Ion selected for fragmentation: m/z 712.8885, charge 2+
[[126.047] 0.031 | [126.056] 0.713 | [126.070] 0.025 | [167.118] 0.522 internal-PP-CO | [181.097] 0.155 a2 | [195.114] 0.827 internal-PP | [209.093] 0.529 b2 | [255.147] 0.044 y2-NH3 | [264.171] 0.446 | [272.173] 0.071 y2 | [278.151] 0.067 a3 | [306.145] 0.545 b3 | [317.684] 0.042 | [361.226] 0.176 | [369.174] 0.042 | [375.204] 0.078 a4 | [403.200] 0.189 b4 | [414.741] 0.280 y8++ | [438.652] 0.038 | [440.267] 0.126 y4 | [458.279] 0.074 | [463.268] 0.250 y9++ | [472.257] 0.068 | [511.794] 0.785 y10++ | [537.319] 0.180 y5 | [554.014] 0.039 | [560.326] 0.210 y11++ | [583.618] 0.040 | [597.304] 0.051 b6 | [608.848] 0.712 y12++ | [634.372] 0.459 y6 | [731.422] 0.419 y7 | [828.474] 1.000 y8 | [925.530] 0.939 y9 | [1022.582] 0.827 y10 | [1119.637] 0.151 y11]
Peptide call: [Gln->pyro-Glu]-QPPPPPPPPPPAPR (near certain, 99%)
Modified residues: cyclisation to pyroglutamate on the N-terminus
Chemical formula: C69H101N17O16
Calculated mass: 1423.7612 Da
Precursor error: +0.9 ppm
Share of listed intensity explained: 84%
Backbone bonds with an ion: 10 of 13
Protein: Disabled homolog 2-interacting protein (DAB2IP, Q5VWQ8)
Position in protein: 919-932
Organism: Homo sapiens

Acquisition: The sample originates from Homo sapiens. The fragments were produced by HCD.